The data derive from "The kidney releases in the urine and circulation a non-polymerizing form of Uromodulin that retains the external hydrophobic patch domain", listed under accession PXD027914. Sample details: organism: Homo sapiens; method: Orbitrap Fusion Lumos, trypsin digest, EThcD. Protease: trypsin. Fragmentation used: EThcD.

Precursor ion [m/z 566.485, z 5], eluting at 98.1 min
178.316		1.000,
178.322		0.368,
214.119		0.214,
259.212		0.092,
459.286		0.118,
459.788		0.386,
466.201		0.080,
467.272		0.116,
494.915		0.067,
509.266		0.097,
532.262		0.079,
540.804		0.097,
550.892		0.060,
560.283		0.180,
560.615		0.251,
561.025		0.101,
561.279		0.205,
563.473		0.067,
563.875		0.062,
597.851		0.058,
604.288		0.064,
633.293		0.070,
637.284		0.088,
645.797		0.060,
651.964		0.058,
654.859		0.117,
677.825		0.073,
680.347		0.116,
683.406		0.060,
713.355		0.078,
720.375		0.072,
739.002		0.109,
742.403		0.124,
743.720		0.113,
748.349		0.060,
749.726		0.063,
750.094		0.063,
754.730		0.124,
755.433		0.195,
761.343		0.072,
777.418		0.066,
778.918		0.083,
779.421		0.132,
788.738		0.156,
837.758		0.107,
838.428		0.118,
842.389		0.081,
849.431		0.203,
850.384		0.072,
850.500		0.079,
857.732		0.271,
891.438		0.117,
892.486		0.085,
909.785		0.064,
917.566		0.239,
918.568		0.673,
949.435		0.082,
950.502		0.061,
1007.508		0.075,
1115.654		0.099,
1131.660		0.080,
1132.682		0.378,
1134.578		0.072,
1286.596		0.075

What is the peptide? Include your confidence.
1. LKKPMNFGFLDFTNLDDRGHFC(+57.02)R, probability 0.90

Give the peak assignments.
c2 at 259.212, z3 at 466.201, c8++ at 467.272, c9++ at 540.804, z10++ at 637.284, z16+++ at 651.964, c11++ at 654.859, z18+++ at 739.002, z12++ at 761.343, c13++ at 778.918, c13++ 13C at 779.421, c20+++ at 788.738, c21+++ at 837.758, z21+++ at 857.732, c15++ at 892.486, c17++ at 1007.508

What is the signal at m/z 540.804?
That's c9++ at m/z 540.804, in other words the first 9 residues (LKKPMNFGF), charge 2+.

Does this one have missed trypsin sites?
Total missed: 2 (after K2 and R18).